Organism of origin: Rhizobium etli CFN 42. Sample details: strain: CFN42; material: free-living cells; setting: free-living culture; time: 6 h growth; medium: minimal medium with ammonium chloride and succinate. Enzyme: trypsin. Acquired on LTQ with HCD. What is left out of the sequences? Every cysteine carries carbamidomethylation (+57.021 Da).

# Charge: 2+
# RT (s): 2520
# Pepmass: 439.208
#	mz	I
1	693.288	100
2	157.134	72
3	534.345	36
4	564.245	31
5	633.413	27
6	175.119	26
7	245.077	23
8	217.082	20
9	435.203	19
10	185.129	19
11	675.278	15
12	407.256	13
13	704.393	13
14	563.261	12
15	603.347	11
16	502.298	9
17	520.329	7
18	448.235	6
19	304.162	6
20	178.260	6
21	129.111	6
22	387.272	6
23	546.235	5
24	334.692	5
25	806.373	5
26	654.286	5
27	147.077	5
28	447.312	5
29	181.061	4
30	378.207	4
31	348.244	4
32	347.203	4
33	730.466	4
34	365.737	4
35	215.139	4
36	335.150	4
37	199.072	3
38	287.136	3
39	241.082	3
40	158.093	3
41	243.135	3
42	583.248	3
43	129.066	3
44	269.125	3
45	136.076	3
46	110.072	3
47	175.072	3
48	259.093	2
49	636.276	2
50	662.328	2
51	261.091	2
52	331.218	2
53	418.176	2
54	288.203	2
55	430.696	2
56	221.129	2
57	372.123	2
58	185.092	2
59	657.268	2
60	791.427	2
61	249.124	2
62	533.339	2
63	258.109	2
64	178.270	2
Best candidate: ALEEMER (99%)
Chemical formula: C35H60N10O14S
Bonds covered: 6 of 6
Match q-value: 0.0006
Source protein: Glutamate synthase [NADPH] large chain (gltB, Q2K4B4)
Residues: 1559-1565
Taxon: Rhizobium etli
Residues the ladder does not order: none
Fragment annotation:
y1	175.119
y2	304.162
y3	435.203
y4	564.245
y5	693.288
y6	806.373
b2	185.129
y1-NH3	158.093
y2-NH3	287.136
y3-NH3	418.176
y4-H2O	546.235
y5-H2O	675.278
a2	157.134
p-NH3++	430.696
LE-CO internal	215.139
EE-H2O internal	241.082
LE internal	243.135
EE internal	259.093
EM internal	261.091